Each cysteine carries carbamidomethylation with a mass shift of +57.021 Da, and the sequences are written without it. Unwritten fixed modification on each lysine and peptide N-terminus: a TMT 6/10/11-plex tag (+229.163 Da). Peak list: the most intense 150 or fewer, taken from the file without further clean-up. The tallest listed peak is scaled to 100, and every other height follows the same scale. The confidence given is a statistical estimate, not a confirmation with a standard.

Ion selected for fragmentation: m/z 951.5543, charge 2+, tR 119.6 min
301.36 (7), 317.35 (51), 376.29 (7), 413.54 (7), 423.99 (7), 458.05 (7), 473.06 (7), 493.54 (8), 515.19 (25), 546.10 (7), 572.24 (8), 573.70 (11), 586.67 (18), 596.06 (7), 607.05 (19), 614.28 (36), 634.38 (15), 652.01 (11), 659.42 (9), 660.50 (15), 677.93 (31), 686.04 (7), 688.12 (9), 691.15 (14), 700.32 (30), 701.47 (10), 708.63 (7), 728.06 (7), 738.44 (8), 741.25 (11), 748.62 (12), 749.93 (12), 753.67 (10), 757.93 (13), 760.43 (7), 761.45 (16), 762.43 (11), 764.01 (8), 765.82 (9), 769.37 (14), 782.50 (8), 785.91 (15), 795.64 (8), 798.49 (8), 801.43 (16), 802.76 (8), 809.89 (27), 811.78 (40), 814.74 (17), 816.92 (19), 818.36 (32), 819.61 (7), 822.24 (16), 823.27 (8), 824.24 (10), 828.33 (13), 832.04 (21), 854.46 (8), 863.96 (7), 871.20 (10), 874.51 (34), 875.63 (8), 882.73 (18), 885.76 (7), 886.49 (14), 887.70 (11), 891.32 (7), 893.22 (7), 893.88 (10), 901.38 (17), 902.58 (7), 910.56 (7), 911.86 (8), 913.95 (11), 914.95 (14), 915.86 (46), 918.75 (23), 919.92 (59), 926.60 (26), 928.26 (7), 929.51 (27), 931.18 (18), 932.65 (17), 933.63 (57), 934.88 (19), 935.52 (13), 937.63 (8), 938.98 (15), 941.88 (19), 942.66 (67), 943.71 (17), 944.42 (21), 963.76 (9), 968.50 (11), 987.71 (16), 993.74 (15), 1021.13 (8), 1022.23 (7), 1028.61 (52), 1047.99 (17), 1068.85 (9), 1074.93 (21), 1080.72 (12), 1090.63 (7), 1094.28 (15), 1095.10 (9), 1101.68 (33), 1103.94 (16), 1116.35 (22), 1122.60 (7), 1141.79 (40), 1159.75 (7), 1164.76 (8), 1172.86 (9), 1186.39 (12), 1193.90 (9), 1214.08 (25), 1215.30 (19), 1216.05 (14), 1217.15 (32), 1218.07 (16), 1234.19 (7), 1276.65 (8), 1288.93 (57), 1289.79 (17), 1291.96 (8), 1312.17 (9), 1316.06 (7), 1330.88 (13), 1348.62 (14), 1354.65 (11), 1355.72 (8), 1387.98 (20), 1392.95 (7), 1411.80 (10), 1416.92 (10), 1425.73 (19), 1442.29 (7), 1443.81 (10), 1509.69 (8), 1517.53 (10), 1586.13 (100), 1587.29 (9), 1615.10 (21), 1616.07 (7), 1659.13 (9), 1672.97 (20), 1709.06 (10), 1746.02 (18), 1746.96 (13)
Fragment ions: 572.24 -> y5, 700.32 -> y6 +Q, 801.43 -> y7 +T, 915.86 -> y8 +N, 1028.61 -> y9 +I, 1141.79 -> y10 +I, 1288.93 -> y11 +F, 1586.13 -> y14 +PTV, 317.35 -> b1 +S, 614.28 -> b4 +PTV, 761.45 -> b5 +F, 874.51 -> b6 +I, 987.71 -> b7 +I, 1101.68 -> b8 +N, 1330.88 -> b10 +TQ, 1615.10 -> b13 +GQV, 515.19 -> b3 or y4, 1387.98 -> y12 or b11, 942.66 -> parent-H2O++, 701.47 -> y6 isotope, 875.63 -> b6 isotope, 1289.79 -> y11 isotope, 1587.29 -> y14 isotope, 1616.07 -> b13 isotope
Top hit: SPTVFIINTQGQVLR (prob. 0.99)
Modifications: only the fixed ones | Theoretical neutral mass: 1901.0937 Da | Precursor mass error: +0.2 ppm | Stretches of unproven order: P2-V4, G11-V13, L14-R15

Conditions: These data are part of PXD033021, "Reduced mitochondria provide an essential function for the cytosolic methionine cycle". Source organism: Paratrimastix pyriformis. The study maps the subcellular proteome of the free-living anaerobic flagellate Paratrimastix pyriformis, which has reduced mitochondria, using LOPIT. Differential centrifugation fractions were TMT-labelled, pooled into one multiplex and split into high-pH reversed-phase fractions, to assign proteins to organelles including those of one-carbon folate metabolism. Sample details: material: cells; tmt channels: differential centrifugation subcellular fractions (LOPIT). The protease used was trypsin. Acquisition details: instrument Orbitrap Fusion, fragmentation CID. The fragment scans are low resolution (about ±0.5 m/z).